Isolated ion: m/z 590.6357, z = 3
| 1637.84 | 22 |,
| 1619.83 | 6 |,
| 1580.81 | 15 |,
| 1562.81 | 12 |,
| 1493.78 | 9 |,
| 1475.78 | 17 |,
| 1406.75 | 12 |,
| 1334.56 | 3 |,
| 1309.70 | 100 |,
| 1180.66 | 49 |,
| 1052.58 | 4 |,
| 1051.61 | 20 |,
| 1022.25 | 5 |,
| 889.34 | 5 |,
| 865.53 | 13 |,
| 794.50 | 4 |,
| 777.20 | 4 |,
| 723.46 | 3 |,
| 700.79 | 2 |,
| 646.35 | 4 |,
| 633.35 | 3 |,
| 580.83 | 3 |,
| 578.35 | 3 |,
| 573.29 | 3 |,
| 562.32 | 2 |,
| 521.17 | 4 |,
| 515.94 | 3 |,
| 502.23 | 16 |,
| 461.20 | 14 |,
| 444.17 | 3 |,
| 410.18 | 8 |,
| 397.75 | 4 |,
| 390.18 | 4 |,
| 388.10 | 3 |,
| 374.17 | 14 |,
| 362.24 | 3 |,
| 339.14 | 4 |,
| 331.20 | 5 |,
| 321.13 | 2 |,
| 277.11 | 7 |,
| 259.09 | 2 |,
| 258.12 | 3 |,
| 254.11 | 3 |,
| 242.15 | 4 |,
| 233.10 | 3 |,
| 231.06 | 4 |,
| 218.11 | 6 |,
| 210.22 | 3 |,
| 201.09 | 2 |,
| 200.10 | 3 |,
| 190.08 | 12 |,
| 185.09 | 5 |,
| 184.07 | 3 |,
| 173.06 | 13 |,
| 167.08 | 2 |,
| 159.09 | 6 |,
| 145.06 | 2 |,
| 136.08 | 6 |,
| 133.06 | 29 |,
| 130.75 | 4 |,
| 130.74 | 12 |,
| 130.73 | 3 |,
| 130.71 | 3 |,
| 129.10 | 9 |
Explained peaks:
- y(1), 133.06
- y(2), 190.08
- y(3), 277.11
- y(5), 461.20
- b(7), 723.46
- b(7)^2, 362.24
- b(8), 794.50
- b(8)^2, 397.75
- b(9), 865.53
- b(10), 1051.61
- b(11), 1180.66
- b(12), 1309.70
- b(13), 1406.75
- b(14), 1493.78
- b(15), 1580.81
- b(16), 1637.84
- y(2)-NH3, 173.06
- y(5)-NH3, 444.17
- b(12)-H2O^2, 646.35
- b(14)-H2O, 1475.78
- b(15)-H2O, 1562.81
- b(16)-H2O, 1619.83
- SG internal, 145.06
- PS-H2O internal, 167.08
- PS internal, 185.09
- AW internal, 258.12
- EE internal, 259.09
- imm(W), 159.09
Best candidate: PRKKAAAAAWEEPSSGN
Confidence: 98%
Mass error: -0.2 ppm | Species: Homo sapiens | Stretches of unproven order: P1-A7

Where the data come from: The sample under study is from Homo sapiens. The samples were not digested with a protease. Source instrument: Q Exactive HF.